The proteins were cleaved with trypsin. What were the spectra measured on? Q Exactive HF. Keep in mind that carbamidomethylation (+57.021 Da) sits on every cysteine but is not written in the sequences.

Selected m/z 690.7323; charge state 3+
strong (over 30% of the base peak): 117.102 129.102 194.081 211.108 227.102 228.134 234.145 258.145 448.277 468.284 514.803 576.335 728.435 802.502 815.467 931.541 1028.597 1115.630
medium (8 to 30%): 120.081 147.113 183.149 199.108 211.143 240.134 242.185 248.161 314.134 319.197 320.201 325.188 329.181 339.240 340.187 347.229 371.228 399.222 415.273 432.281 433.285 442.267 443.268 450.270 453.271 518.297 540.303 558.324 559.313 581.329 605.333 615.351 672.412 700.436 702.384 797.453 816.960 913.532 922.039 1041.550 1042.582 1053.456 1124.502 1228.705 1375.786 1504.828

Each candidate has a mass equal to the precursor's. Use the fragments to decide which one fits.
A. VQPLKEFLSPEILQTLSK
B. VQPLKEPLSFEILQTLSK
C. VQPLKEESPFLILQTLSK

Select A (VQPLKEFLSPEILQTLSK). How many b and y ions does each candidate match? 19 for A, 14 for B and 12 for C.

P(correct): 99%
Peak labels: 120.081 [imm F]; 129.102 [y1-H2O]; 147.113 [y1]; 183.149 [internal PL-CO]; 199.108 [internal PE-CO]; 211.108 [b2-NH3]; 211.143 [internal PL]; 227.102 [internal PE]; 228.134 [b2]; 234.145 [y2]; 240.134 [internal KE-H2O]; 242.185 [internal LK]; 258.145 [internal KE]; 314.134 [internal SPE]; 325.188 [b3]; 339.240 [internal PLK]; 340.187 [internal PEI]; 347.229 [y3]; 371.228 [internal LKE]; 448.277 [y4]; 453.271 [internal PEIL]; 468.284 [internal PLKE]; 514.803 [y9(2+)]; 518.297 [internal LKEF]; 558.324 [y10(2+)]; 559.313 [y5-NH3]; 576.335 [y5]; 581.329 [internal PEILQ]; 615.351 [internal PLKEF]; 728.435 [internal PLKEFL]; 802.502 [y7]; 816.960 [y14(2+)]; 913.532 [y8-H2O]; 922.039 [y16(2+)]; 931.541 [y8]; 1028.597 [y9]; 1042.582 [b9]; 1115.630 [y10]; 1228.705 [y11]; 1375.786 [y12]; 1504.828 [y13]